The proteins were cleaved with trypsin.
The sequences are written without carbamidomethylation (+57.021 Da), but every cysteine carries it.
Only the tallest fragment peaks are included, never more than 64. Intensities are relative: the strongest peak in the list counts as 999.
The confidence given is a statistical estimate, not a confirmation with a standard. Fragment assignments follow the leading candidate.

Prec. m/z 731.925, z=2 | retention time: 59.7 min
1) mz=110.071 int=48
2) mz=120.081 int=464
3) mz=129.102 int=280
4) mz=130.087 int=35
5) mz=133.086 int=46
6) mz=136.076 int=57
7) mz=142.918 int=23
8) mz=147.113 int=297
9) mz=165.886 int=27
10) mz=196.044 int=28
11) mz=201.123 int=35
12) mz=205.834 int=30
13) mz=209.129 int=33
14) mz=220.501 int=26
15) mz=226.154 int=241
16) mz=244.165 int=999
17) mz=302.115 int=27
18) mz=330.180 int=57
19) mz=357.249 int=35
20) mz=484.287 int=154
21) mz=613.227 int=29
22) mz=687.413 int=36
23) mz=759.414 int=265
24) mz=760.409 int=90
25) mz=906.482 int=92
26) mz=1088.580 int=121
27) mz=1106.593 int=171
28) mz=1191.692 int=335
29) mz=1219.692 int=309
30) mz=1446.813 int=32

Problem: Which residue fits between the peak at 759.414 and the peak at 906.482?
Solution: Here the gap is 147.068, a match for phenylalanine (F) with its residue mass of 147.068.

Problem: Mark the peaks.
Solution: [(147.113, "y1"), (244.165, "y2"), (357.249, "y3"), (484.287, "b4"), (759.414, "b7"), (906.482, "b8"), (1106.593, "b10"), (1219.692, "b11"), (129.102, "y1-18"), (130.087, "y1-17"), (226.154, "y2-18"), (687.413, "y6-17"), (1088.580, "b10-18"), (1191.692, "a11"), (201.123, "int LS"), (120.081, "Imm-F"), (760.409, "b7 M+1")]

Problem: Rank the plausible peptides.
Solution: RIVDFGAFLSLPK
Estimated confidence: 99%

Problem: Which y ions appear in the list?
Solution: y1, y2 and y3.

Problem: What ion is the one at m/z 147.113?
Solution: The ion y1 gives the peak at m/z 147.113; it corresponds to the last residue (K), charge 1+.

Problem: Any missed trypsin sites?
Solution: 1 missed, following R1.